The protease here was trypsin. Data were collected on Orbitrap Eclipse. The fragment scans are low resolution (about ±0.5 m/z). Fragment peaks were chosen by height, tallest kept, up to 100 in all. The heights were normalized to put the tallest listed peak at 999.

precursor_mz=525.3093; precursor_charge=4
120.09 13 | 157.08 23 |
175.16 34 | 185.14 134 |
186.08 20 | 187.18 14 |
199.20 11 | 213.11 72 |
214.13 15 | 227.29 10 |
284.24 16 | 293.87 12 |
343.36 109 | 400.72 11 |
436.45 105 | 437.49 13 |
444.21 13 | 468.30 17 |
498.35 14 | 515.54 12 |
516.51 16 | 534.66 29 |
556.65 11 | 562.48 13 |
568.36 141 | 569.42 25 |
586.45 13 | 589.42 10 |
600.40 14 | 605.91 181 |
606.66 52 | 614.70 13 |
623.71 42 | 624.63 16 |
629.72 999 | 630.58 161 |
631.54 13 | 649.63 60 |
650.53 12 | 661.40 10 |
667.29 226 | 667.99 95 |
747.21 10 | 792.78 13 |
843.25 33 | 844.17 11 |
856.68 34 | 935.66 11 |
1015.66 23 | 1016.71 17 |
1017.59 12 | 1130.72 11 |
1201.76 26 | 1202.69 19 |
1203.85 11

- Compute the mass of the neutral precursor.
  Take the m/z, subtract 1.00728, multiply what remains by 4, and you get 2097.208 Da.

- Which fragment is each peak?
  175.16,y1+
343.36,y6++
436.45,y8++
534.66,y14+++
629.72,y17+++
213.11,b2+
157.08,y1-H2O+
185.14,a2+
568.36,y5-H2O+ or y15+++
667.29,y18+++ or y6-H2O+

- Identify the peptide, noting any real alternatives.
  VLALTFRPLTDADVAALRR (0.99)

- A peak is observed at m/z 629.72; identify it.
  At m/z 629.72 the ion is y17+++, which denotes the last 17 residues (ALTFRPLTDADVAALRR), charge 3+.

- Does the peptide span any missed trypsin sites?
  Yes, 1: after R18.